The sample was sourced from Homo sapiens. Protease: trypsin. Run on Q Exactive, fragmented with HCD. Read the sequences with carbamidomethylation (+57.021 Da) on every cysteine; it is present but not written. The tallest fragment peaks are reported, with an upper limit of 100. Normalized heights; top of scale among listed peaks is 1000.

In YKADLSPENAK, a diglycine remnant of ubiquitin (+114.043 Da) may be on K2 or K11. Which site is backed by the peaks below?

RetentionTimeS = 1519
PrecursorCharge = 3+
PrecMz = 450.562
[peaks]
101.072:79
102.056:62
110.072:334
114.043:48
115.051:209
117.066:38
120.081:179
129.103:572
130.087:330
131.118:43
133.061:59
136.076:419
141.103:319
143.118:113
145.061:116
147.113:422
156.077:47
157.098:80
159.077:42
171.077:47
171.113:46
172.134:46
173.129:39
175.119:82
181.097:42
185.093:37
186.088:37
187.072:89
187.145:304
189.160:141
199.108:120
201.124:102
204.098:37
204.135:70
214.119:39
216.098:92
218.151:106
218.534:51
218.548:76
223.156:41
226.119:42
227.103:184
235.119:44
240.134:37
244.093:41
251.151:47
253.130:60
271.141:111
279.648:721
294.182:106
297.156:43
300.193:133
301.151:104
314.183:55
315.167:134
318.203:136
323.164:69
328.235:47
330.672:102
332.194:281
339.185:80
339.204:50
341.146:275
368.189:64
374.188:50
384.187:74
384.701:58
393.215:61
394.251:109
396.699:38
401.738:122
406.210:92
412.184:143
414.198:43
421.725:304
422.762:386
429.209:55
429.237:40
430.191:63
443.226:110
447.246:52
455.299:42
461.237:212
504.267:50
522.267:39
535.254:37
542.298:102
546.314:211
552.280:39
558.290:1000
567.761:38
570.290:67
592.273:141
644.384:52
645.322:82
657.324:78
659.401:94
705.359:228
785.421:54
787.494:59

Modification at K2 explains y1 at 147.113, y5(2+) at 279.648 and y5 at 558.290; modification at K11 does not. The modification resides on K2; written in full, YK(+114.04)ADLSPENAK.

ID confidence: firm, 99%
Peak annotations:
m/z 102.056: immonium E
m/z 129.103: y1-H2O
m/z 130.087: y1-NH3
m/z 136.076: immonium Y
m/z 147.113: y1
m/z 201.124: y2-NH3
m/z 218.151: y2
m/z 279.648: y5(2+)
m/z 314.183: y3-H2O
m/z 315.167: y3-NH3
m/z 323.164: y6(2+)
m/z 332.194: y3
m/z 341.146: PEN internal
m/z 396.699: b6(2+)
m/z 406.210: b2
m/z 412.184: PENA internal
m/z 429.209: K(+114.04)AD internal
m/z 443.226: y4-H2O
m/z 461.237: y4
m/z 542.298: K(+114.04)ADL internal
m/z 558.290: y5
m/z 592.273: b4
m/z 645.322: y6
m/z 705.359: b5